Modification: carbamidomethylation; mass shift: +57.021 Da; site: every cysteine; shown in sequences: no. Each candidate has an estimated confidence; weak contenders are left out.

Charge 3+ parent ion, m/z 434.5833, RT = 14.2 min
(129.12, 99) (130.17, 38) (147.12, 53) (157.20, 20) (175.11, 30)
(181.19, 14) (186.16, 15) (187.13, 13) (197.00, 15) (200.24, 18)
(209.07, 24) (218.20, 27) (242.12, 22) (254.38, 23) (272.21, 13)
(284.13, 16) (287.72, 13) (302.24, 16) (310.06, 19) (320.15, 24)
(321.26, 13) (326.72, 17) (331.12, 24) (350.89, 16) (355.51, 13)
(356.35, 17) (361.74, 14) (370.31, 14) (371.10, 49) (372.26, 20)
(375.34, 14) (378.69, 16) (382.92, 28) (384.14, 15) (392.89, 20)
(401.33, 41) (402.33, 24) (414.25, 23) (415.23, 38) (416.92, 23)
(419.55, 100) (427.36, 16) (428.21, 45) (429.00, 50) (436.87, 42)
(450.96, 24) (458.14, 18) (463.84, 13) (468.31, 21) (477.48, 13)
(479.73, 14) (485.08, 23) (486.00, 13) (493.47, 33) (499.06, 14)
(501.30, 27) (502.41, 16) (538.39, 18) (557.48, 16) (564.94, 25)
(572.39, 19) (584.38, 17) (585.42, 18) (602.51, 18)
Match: RKMGEQAVALAK
ID confidence: 99%
Modifications: none; Monoisotopic mass: 1300.7285 Da; Bonds covered: 7 of 11; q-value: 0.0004; Precursor neutral mass: 1300.728 Da; Order not shown by the fragments: R1-G4, A9-L10
Interpreted peaks:
| m/z | ion |
|---|---|
| 129.12 | a1 or y1-H2O |
| 147.12 | y1 |
| 218.20 | y2 |
| 350.89 | y7^2 |
| 401.33 | b7^2 |
| 402.33 | y4 |
| 415.23 | y8^2 |
| 450.96 | b8^2 |
| 501.30 | y5 |
| 572.39 | y6 |

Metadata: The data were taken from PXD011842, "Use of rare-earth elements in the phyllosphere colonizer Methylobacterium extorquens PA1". Material from Methylorubrum extorquens PA1 was analysed. Recorded for this sample: strain: PA1; material: bacterial cells. The protease used was trypsin. Setup: Orbitrap Fusion, HCD. MS2 resolution: low (0.5 m/z tolerance).